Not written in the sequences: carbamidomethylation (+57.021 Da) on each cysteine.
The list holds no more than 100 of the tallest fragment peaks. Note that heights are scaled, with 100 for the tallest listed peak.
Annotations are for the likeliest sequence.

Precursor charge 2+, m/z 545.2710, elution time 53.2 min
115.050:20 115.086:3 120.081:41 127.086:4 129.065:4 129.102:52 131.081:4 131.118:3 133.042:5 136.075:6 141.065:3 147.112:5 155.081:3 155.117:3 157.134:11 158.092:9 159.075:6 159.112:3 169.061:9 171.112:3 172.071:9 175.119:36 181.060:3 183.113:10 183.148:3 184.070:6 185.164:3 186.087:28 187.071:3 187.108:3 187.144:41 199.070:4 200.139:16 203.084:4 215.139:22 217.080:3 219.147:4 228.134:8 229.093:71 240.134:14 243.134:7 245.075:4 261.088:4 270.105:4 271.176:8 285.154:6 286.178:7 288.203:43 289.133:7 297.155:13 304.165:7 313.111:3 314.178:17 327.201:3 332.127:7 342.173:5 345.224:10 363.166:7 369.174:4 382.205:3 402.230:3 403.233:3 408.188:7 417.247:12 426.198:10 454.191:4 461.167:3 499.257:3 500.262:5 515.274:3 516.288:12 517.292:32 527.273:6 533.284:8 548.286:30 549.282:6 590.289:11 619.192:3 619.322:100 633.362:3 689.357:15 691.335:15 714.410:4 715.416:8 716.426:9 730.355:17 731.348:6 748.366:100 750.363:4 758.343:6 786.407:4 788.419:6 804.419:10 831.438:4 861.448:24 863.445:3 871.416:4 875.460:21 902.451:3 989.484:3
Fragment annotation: y6 748.366, y5 619.322, b3 229.093, y2 288.203, y1 175.119, y4 548.286, y7 861.448, b2 115.050, y6-H2O 730.355, internal-NL-CO 200.139, y3 417.247, y1-NH3 158.092, internal-GN 172.071, y2-NH3 271.176, internal-NL 228.134, internal-LE 243.134, internal-EAM 332.127, internal-GNL 285.154, b4 342.173, internal-ME 261.088, internal-AM 203.084, b5-NH3 454.191, internal-EAME 461.167
Proposed peptide: GGNLEAMELR (prob. 99%)
Formula: C44H76N14O16S; Calculated mass: 1088.5284 Da; Share of listed intensity explained: 46%; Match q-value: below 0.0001; Protein: Outer-membrane lipoprotein carrier protein (lolA, Q1LQK4); Location: 167-176; Stretches of unproven order: none
Further peaks fit a co-eluting peptide: TIALGSSDGLR (2+, m/z 545.30): b2 215.139, b3 286.178, y3 345.224, y7 691.335, y8 804.419, y9 875.460

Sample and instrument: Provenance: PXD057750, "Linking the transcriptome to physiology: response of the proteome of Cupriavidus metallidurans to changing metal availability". Species: Cupriavidus metallidurans CH34. Sample details: medium: Tris-buffered mineral salt medium with sodium gluconate. Cleaved with trypsin. Fragmentation by HCD; spectra measured on Orbitrap Exploris 480.